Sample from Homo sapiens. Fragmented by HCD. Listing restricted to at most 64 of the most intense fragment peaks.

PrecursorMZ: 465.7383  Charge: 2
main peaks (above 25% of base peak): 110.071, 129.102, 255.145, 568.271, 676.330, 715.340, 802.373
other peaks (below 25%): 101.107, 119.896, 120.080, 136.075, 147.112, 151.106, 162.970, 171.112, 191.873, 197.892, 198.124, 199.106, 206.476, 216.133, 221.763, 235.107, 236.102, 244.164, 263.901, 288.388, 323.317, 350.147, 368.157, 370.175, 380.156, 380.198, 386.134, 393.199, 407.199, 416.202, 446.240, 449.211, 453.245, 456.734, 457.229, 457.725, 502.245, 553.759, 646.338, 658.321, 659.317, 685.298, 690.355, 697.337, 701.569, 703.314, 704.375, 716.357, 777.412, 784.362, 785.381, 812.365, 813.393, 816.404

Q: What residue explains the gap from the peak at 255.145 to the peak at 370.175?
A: Gap: 115.030 | Match: aspartate (D) | Residue mass: 115.027

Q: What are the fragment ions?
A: {"255.145": "y2", "370.175": "y3", "568.271": "y5", "715.340": "y6", "802.373": "y7", "216.133": "b2", "676.330": "b6", "813.393": "b7", "407.199": "b7^2+", "449.211": "y4-H2O", "697.337": "y6-H2O", "784.362": "y7-H2O", "198.124": "b2-H2O", "199.106": "b2-NH3", "446.240": "b4-H2O", "658.321": "b6-H2O", "101.107": "a1", "456.734": "parent-H2O^2+", "457.229": "parent-NH3^2+", "235.107": "int. SF", "350.147": "int. PDH", "110.071": "imm H", "120.080": "imm F"}

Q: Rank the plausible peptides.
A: KSFTPDHV
Conf.: 99%

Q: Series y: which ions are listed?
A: y2, y3, y5, y6 and y7.